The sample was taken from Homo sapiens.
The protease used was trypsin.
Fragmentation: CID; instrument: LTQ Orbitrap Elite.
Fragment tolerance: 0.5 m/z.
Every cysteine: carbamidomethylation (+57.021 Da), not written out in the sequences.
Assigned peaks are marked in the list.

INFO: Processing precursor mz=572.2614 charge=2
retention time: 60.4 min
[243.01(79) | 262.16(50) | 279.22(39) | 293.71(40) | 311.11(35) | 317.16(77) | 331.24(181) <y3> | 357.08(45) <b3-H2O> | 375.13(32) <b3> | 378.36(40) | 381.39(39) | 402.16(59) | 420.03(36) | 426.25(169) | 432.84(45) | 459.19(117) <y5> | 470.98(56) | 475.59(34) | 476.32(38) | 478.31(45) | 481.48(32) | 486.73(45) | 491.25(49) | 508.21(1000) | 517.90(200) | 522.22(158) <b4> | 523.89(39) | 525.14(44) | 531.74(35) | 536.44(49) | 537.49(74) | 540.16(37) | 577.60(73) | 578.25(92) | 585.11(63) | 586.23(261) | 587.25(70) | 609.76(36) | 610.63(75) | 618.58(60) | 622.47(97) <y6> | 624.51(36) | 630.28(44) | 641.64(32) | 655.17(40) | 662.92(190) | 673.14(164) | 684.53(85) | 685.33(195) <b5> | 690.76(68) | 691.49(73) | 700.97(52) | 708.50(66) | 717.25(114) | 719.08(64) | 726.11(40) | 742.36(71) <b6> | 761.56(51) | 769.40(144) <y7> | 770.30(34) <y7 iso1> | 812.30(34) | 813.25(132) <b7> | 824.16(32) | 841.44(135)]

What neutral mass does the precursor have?
1142.508 Da = 2 × (m/z − 1.00728).

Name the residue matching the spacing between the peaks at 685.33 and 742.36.
The observed gap, 57.03, agrees with the residue mass of glycine (G), 57.02.

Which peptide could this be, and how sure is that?
[Formyl]-CSVFYGAPSK (fairly high)

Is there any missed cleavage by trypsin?
No missed sites.